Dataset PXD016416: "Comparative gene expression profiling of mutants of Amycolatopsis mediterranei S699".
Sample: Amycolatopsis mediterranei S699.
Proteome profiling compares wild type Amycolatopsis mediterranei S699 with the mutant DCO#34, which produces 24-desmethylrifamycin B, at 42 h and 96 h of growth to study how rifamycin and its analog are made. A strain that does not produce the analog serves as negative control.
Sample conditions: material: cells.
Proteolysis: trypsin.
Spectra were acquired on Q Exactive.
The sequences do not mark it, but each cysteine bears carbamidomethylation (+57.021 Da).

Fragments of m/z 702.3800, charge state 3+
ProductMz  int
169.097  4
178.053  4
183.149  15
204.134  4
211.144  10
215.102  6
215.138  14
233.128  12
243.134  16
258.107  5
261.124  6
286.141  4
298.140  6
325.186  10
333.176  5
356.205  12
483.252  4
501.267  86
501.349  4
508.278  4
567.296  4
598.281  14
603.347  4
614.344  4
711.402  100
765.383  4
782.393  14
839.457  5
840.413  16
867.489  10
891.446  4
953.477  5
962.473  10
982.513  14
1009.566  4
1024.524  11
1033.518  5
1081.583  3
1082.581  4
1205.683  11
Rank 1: LEPINSGEIAVDGVPLPAEGK
Est. probability: 90%
Mods: none | Elemental formula: C93H153N23O32 | Monoisotopic mass: 2104.1052 Da | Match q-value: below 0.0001 | Protein: ABC-type polar-amino-acid transporter (RAM_12020, A0A9R0NUG9) | Position in protein: 50-70 | Species: Amycolatopsis mediterranei | Order not fixed by the main ion series: L1-E2, P3-E8, G13-V14, P17-A18, G20-K21
Fragment matches:
204.13 y_2
333.18 y_3
501.27 y_5
614.34 y_6
711.40 y_7
356.21 y_7++
867.49 y_9
982.51 y_10
1081.58 y_11
243.13 b_2
840.41 b_8
953.48 b_9
1024.52 b_10
483.25 y_5-H2O
215.14 a_2
169.10 int(PA)
183.15 int(PI-CO)
211.14 int(PI)
215.10 int(VD)
258.11 int(AEG)
286.14 int(AVD)
298.14 int(PAE)
325.19 int(PIN)
508.28 int(PLPAE)
598.28 int(PINSGE)
1082.58 y_11 13C